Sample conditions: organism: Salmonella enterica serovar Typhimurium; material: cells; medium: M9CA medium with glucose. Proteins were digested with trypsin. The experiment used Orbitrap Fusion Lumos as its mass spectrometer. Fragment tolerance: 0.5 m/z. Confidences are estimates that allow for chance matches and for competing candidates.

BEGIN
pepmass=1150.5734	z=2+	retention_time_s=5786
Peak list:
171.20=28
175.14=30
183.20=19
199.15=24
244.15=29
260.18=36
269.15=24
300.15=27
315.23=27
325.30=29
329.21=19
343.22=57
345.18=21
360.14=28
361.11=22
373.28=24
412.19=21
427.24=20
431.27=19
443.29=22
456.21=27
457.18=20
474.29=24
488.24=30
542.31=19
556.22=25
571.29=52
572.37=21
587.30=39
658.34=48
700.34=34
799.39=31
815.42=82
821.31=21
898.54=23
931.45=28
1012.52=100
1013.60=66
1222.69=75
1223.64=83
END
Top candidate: GAMLDVFSQEPLPQESPLWR (very strong, 99%)
Precursor mass error: +0.7 ppm
Intensity explained: 51%
Bonds covered: 11 of 19
Fragment assignments: y8 1012.52 | y10 1222.69 | y8 isotope 1013.60 | y2-H2O 343.22 | y4 571.29 | y5 658.34 | b6 587.30 | b3 260.18 | b5 488.24 | y1 175.14 | b9-H2O 931.45 | y3-H2O 456.21 | b4 373.28 | y3 474.29 | a4 345.18 | y4 isotope 572.37 | b8 821.31